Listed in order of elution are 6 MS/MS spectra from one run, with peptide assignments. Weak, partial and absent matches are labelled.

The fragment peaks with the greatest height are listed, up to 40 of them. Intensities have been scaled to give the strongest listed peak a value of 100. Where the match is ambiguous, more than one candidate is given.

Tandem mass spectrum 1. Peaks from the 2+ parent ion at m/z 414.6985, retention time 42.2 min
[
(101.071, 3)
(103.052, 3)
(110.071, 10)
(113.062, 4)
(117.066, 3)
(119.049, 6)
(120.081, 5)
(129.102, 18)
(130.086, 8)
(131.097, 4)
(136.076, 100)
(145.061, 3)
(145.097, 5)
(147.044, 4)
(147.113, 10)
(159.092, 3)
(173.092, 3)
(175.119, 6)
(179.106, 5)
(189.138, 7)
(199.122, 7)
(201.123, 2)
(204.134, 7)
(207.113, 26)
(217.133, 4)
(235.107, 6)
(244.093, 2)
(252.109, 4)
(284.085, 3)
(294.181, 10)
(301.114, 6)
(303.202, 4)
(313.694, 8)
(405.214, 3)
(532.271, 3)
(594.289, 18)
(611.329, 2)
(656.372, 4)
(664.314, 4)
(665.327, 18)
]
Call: YAGNEFK
Match probability: 0.55
Annotation: 120.081 = imm. F; 129.102 = y1-H2O; 130.086 = y1-NH3; 136.076 = imm. Y; 147.113 = y1; 207.113 = a2; 235.107 = b2; 244.093 = internal-NE; 294.181 = y2; 301.114 = internal-GNE; 405.214 = y3-H2O; 594.289 = y5; 665.327 = y6

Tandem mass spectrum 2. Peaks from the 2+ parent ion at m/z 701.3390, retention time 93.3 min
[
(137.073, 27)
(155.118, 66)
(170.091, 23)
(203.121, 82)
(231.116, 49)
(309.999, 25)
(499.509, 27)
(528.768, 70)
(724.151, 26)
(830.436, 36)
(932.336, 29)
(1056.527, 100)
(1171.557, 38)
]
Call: VMDPENLNENVK
Match probability: 0.90
PTMs: none; Chemical formula: C58H96N16O22S; Calculated mass: 1400.6606 Da; Protein: Aminotransferase class I/classII large domain-containing protein (LOC112293257, A9TW32); Location: 6-17; Species: Physcomitrium patens
Annotation: 203.121 = a2; 231.116 = b2; 528.768 = y9^2; 830.436 = y7; 1056.527 = y9; 1171.557 = y10

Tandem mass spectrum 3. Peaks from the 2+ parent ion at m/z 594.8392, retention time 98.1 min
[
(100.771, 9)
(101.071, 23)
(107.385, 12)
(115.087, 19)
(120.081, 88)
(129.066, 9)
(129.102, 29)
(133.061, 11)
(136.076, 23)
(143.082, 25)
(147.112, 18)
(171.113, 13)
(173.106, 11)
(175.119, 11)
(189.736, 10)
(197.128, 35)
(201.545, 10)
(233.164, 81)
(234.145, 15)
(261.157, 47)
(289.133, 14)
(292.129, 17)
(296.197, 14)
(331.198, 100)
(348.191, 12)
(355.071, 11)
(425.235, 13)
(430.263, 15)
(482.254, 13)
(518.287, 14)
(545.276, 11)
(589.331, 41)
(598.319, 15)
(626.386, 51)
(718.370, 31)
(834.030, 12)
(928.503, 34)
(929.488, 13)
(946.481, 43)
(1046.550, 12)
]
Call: LFSSQPVVPSK
Match probability: 0.90
PTMs: none; Chemical formula: C55H89N13O16; Calculated mass: 1187.6550 Da; Protein: Uncharacterized protein (LOC112293578, A0A2K1J9K2); Location: 393-403; Species: Physcomitrium patens
Annotation: 101.071 = imm. Q; 120.081 = imm. F; 129.102 = y1-H2O; 147.112 = y1; 197.128 = internal-PV; 233.164 = a2; 234.145 = y2; 261.157 = b2; 296.197 = internal-PVV; 331.198 = y3; 348.191 = b3; 430.263 = y4; 545.276 = b5-H2O; 626.386 = y6; 928.503 = y9

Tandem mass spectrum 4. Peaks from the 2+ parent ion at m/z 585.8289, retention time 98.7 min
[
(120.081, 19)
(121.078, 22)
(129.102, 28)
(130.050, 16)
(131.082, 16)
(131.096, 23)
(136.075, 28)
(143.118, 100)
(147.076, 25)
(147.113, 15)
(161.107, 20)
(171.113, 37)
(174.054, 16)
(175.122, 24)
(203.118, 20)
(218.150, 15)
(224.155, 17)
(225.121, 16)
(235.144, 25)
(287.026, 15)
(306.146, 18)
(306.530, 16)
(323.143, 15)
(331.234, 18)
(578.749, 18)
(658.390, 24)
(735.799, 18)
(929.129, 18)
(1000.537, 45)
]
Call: AVDNINNVLAK
Match probability: 0.90
PTMs: none; Chemical formula: C50H87N15O17; Calculated mass: 1169.6404 Da
Annotation: 129.102 = y1-H2O; 143.118 = a2; 147.113 = y1; 171.113 = b2; 218.150 = y2; 331.234 = y3; 658.390 = y6; 1000.537 = y9

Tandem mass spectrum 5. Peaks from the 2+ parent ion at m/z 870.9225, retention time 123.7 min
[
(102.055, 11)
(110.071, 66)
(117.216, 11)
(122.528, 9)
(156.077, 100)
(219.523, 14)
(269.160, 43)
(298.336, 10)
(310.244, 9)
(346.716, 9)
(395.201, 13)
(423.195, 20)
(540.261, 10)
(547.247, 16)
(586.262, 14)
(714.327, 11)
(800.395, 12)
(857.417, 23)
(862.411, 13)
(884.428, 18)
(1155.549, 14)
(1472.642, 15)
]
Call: no reliable match

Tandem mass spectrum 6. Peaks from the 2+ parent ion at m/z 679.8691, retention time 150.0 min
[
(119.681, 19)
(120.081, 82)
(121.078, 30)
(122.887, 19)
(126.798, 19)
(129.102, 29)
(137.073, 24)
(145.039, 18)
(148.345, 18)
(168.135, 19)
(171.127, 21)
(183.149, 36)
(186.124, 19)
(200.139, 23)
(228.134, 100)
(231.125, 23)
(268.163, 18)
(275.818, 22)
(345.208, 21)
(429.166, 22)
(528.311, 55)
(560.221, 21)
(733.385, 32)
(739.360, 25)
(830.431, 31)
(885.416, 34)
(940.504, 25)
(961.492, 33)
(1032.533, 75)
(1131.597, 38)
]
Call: LNVADIENTLTR
Match probability: 0.90
PTMs: none; Chemical formula: C57H99N17O21; Calculated mass: 1357.7201 Da; Protein: J domain-containing protein (LOC112275822, A0A2K1IJH8); Location: 269-280; Species: Physcomitrium patens
Annotation: 200.139 = a2; 228.134 = b2; 733.385 = y6; 961.492 = y8; 1032.533 = y9; 1131.597 = y10

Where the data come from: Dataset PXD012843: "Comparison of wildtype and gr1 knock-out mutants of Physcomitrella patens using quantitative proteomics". Source organism: Physcomitrium patens. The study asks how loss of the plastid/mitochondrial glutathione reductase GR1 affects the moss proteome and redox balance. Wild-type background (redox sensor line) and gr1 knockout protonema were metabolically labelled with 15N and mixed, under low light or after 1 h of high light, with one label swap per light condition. The peptides come from proteins digested with trypsin. Spectra were acquired by HCD fragmentation; the instrument was Q Exactive.